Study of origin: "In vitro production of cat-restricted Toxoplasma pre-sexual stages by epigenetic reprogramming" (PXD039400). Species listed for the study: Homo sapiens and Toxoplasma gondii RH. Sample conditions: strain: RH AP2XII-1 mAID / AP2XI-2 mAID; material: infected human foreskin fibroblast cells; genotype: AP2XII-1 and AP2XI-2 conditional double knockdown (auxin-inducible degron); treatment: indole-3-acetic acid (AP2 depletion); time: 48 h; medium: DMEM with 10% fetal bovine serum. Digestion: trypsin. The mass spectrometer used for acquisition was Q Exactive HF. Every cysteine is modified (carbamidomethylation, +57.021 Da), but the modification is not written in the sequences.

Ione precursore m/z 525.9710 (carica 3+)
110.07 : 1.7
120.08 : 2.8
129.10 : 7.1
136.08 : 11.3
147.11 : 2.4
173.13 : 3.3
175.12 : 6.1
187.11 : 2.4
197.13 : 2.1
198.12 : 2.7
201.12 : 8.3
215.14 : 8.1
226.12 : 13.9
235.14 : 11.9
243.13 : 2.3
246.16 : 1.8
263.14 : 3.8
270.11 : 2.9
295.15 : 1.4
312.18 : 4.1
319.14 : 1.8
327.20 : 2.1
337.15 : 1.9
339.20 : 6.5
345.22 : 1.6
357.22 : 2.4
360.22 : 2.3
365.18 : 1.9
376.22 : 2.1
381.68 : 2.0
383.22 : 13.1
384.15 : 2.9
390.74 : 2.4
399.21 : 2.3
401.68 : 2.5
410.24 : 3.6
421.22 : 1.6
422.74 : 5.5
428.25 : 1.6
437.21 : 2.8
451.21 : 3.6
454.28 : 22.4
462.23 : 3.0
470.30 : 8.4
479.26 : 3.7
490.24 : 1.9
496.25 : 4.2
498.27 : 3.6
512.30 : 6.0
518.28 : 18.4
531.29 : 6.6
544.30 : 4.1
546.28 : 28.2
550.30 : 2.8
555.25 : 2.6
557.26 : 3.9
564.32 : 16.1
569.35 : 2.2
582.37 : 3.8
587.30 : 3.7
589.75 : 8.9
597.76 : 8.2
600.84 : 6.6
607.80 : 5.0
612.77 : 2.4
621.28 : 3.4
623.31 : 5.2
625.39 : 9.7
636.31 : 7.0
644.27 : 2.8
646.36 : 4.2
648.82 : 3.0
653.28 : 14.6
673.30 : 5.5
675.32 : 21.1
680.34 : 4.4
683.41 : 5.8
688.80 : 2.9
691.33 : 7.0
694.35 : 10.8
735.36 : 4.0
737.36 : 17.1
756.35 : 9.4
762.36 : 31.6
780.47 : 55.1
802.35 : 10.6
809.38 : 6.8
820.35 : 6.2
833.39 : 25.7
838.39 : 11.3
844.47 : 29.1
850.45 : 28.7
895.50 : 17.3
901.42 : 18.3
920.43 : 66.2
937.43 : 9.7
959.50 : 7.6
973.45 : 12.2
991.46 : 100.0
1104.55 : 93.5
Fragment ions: y1 175.12, y3 421.22, y4 518.28, y5 646.36, y7 844.47, y7++ 422.74, y8 959.50, y9++ 544.30, y10++ 600.84, b2 263.14, b3 376.22, y4-CH4SO 454.28, y7-CH4SO 780.47, y7-CH4SO++ 390.74, y8-CH4SO 895.50, y9-CH4SO++ 512.30, a2 235.14, Y immonium 136.08
Matches:
1. YVLLKDPTKPVM[Oxidation]R, 90%
Formula: C72H122N18O19S; Calculated monoisotopic mass: 1574.8854 Da; Precursor mass error: +3.6 ppm; Explained intensity: 21%; Bond coverage: 9 of 12; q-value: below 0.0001; Species: Toxoplasma gondii; Order not fixed by the main ion series: Y1-V2, P7-T8, V11-M12
Likely co-fragmented peptide: LEPQIASASEYAHR, 3+, precursor 524.60. Ions: b2 243.13, y2 312.18, y3 383.22, y4 546.28, y5 675.32, y6 762.36, y7 833.39, y8 920.43, y9 991.46, y10 1104.55